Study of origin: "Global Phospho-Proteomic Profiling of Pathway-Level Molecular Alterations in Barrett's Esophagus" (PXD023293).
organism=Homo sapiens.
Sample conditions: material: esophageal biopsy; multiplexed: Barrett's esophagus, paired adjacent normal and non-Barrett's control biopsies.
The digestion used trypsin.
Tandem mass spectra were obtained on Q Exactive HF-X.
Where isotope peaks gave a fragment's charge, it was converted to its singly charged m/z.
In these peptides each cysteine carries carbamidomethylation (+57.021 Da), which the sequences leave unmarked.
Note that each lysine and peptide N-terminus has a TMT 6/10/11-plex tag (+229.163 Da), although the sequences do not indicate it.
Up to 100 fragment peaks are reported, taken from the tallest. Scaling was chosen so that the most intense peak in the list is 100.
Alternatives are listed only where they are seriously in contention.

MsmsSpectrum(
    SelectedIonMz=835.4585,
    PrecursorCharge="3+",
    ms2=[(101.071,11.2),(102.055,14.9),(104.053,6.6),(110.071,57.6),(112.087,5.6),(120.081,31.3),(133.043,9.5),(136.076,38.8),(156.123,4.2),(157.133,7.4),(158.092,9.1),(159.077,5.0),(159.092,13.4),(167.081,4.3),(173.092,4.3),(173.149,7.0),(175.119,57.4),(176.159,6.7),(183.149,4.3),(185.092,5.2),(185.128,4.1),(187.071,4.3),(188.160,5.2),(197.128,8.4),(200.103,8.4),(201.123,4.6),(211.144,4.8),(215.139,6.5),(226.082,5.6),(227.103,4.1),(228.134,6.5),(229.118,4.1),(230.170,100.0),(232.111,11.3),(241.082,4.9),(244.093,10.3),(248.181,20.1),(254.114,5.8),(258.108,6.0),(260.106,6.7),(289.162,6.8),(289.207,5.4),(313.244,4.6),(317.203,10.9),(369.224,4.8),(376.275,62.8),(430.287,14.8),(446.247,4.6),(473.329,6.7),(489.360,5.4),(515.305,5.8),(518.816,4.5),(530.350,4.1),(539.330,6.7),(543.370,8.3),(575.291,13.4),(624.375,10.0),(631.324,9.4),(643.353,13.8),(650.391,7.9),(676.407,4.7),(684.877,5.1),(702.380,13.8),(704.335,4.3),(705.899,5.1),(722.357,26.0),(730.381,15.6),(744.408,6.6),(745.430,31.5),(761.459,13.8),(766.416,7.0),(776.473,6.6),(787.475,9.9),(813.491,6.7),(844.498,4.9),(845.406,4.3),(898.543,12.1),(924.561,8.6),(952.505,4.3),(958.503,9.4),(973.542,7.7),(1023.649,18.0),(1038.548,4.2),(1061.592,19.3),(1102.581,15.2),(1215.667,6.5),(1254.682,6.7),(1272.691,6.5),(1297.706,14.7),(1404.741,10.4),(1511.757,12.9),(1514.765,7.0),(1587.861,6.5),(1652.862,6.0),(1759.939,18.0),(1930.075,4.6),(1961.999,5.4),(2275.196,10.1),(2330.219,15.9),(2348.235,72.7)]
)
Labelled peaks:
m/z 101.071: Q immonium
m/z 102.055: E immonium
m/z 112.087: R-NH3 immonium
m/z 158.092: y1-NH3
m/z 175.119: y1
m/z 230.170: tag ion
m/z 289.207: a1
m/z 317.203: b1
m/z 430.287: b2
m/z 543.370: b3
m/z 575.291: y5
m/z 704.335: y6
m/z 745.430: b5
m/z 766.416: y11++
m/z 844.498: b6
m/z 973.542: b7
m/z 1061.592: y7
m/z 1102.581: b8
m/z 1215.667: b9
m/z 1759.939: y13
m/z 1930.075: b13
m/z 1961.999: y15
First choice: SLLSDVEELVEKENQASR
Posterior probability: 0.99
Mods: only the fixed ones
Mass error: +0.1 ppm
Explained intensity: 31%
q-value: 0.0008
Protein: Laminin subunit alpha-4 (LAMA4, Q16363)
Protein positions: 348-365
Species: Homo sapiens
Precursor neutral mass: 2503.354 Da
Order taken from the database: S4-D5, V10-E11, N14-S17